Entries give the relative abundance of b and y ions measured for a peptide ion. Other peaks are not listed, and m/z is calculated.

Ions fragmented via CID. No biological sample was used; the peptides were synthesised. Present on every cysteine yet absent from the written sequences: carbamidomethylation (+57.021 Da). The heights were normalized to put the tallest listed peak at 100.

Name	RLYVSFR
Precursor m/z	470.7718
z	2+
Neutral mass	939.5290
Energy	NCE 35
# mz, height %, Annotation
175.119, 52, y1+
270.192, 5, b2+
310.182, 1, b5++
322.187, 9, y2+
409.219, 13, y3+
433.256, 18, b3+
508.288, 17, y4+
532.324, 55, b4+
619.356, 68, b5+
671.351, 75, y5+
766.425, 94, b6+
784.435, 100, y6+
$$$$

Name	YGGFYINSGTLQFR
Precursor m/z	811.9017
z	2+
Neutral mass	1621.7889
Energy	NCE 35
# mz, height %, Annotation
278.114, 4, b3+
322.187, 13, y2+
404.719, 2, y7++
425.182, 10, b4+
450.246, 13, y3+
518.283, 1, y9++
563.330, 19, y4+
588.245, 28, b5+
599.814, 3, y10++
664.378, 18, y5+
673.349, 28, y11++
701.329, 44, b6+
721.399, 46, y6+
730.370, 5, y13++
808.431, 2, y7+
815.372, 2, b7+
902.404, 19, b8+
922.474, 100, y8+
959.426, 4, b9+
1035.558, 68, y9+
1060.473, 5, b10+
1198.621, 37, y10+
1301.616, 11, b12+
1402.711, 1, y12+
1448.684, 4, b13+
$$$$

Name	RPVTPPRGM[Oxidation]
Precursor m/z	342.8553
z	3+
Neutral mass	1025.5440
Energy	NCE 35
# mz, height %, Annotation
166.053, 24, y1+
177.118, 1, b3++
223.075, 1, y2+
227.642, 17, b4++
254.161, 28, b2+
276.169, 14, b5++
287.144, 64, y5++
324.695, 28, b6++
337.668, 100, y6++
353.230, 17, b3+
387.202, 16, y7++
402.746, 5, b7++
454.277, 45, b4+
476.229, 42, y4+
551.330, 2, b5+
573.281, 36, y5+
648.383, 1, b6+
$$$$

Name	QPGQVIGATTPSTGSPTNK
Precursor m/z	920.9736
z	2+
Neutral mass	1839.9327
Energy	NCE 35
# mz, height %, Annotation
261.156, 1, y2+
283.140, 3, b3+
362.203, 1, y3+
411.199, 1, b4+
444.725, 1, y9++
459.256, 10, y4+
495.249, 1, y10++
510.267, 2, b5+
546.288, 2, y5+
581.291, 1, y12++
603.310, 4, y6+
609.802, 1, y13++
623.351, 5, b6+
666.344, 1, y14++
680.373, 1, b7+
704.357, 5, y7+
715.878, 2, y15++
751.410, 3, b8+
779.907, 1, y16++
791.389, 2, y8+
808.418, 3, y17++
852.457, 3, b9+
888.442, 70, y9+
953.505, 4, b10+
989.490, 27, y10+
1090.537, 31, y11+
1137.590, 1, b12+
1161.575, 14, y12+
1218.596, 100, y13+
1238.638, 1, b13+
1295.659, 1, b14+
1331.680, 34, y14+
1382.691, 3, b15+
1430.749, 6, y15+
1558.807, 1, y16+
1615.829, 2, y17+
1694.834, 1, b18+
1712.881, 1, y18+
$$$$

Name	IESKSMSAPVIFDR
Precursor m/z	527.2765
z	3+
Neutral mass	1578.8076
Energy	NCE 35
# mz, height %, Annotation
175.119, 2, y1+
219.111, 1, y3++
243.134, 7, b2+
273.150, 1, b5++
275.653, 3, y4++
290.146, 2, y2+
325.187, 1, y5++
330.166, 1, b3+
373.713, 100, y6++
382.186, 1, b7++
409.232, 13, y7++
417.705, 12, b8++
437.214, 21, y3+
458.261, 1, b4+
466.231, 9, b9++
515.766, 23, b10++
518.268, 16, y9++
545.293, 1, b5+
550.298, 27, y4+
561.784, 1, y10++
572.308, 10, b11++
625.832, 2, y11++
649.367, 7, y5+
669.348, 28, y12++
676.333, 4, b6+
703.355, 3, b13++
733.869, 5, y13++
746.420, 20, y6+
763.365, 3, b7+
817.457, 2, y7+
834.403, 41, b8+
904.489, 1, y8+
931.455, 1, b9+
1030.524, 4, b10+
$$$$

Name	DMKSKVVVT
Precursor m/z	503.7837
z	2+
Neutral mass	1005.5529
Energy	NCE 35
# mz, height %, Annotation
219.134, 26, y2+
247.075, 7, b2+
318.202, 1, y3+
345.186, 2, b6++
375.170, 7, b3+
380.750, 23, y7++
394.720, 12, b7++
417.271, 1, y4+
444.255, 88, b8++
446.270, 100, y8++
462.202, 3, b4+
545.366, 2, y5+
590.297, 3, b5+
632.398, 26, y6+
689.365, 7, b6+
760.493, 18, y7+
788.433, 25, b7+
887.502, 10, b8+
$$$$

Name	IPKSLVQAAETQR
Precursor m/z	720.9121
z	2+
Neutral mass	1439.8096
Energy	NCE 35
# mz, height %, Annotation
211.144, 1, b2+
303.178, 3, y2+
319.715, 1, b6++
338.175, 1, y6++
339.239, 11, b3+
402.204, 1, y7++
404.225, 17, y3+
419.263, 1, b8++
426.271, 8, b4+
508.280, 2, y9++
519.303, 1, b10++
533.268, 16, y4+
539.355, 14, b5+
551.796, 1, y10++
604.305, 23, y5+
615.844, 100, y11++
633.856, 2, b12++
638.424, 29, b6+
664.370, 94, y12++
675.342, 31, y6+
766.482, 15, b7+
803.401, 43, y7+
837.519, 15, b8+
902.469, 38, y8+
908.556, 13, b9+
1015.553, 21, y9+
1037.599, 14, b10+
1102.585, 44, y10+
1138.647, 2, b11+
1230.680, 12, y11+
1266.705, 3, b12+
1327.733, 2, y12+
$$$$

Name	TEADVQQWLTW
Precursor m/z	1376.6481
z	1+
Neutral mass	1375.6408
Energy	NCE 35
# mz, height %, Annotation
417.162, 2, b4+
516.230, 8, b5+
605.308, 4, y4+
644.289, 5, b6+
733.367, 13, y5+
772.347, 17, b7+
861.425, 13, y6+
958.427, 55, b8+
960.494, 8, y7+
1071.510, 90, b9+
1075.521, 1, y8+
1146.558, 6, y9+
1172.558, 100, b10+
1275.600, 1, y10+
$$$$